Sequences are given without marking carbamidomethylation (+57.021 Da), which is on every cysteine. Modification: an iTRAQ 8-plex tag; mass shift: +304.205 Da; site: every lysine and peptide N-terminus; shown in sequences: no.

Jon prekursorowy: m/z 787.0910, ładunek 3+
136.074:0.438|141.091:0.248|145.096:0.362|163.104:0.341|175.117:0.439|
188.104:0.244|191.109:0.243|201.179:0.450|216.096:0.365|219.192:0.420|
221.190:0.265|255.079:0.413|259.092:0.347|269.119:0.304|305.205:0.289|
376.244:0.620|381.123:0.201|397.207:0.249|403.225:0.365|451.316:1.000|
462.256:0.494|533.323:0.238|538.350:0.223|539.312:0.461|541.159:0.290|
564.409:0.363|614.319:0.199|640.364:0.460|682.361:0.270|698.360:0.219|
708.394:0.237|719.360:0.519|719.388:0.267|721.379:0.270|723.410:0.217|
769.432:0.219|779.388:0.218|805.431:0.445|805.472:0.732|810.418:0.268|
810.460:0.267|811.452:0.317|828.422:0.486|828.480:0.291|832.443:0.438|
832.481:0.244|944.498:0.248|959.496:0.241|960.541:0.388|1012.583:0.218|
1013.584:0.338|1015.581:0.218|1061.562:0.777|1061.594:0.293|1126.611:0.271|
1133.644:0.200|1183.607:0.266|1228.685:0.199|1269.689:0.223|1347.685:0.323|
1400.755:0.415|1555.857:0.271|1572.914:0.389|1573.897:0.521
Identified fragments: 136.07 [Imm-Y]; 175.12 [y1]; 376.24 [b1]; 539.31 [b2]; 640.36 [b3]; 719.36 [y6]; 723.41 [b4-H2O]; 810.42 [b5-H2O]; 832.44 [y7]; 1061.56 [y9]; 1126.61 [b8]; 1347.69 [y12]
Possible identities:
1. AYTTSIANTATQLQESSIR | firm
Modified residues: only the fixed ones | Share of listed intensity explained: 24% | Bonds covered: 9 of 18 | Source protein: Cytochrome b561 and DOMON domain-containing protein (Ahy_A01g000701, A0A445EL40) | Residues: 110-128 | Organism: Arachis hypogaea | Measured neutral mass: 2358.251 Da | Order not fixed by the main ion series: T4-A7, T9-A10, T11-Q12, Q14-I18

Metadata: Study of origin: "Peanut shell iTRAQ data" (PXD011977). This one is from Arachis hypogaea. The sample: run type: fraction series; material: shell; extract: high-pH reversed-phase peptide fraction; itraq channels: mixed treatment conditions. The proteins were cleaved with trypsin. Source instrument: TripleTOF 5600.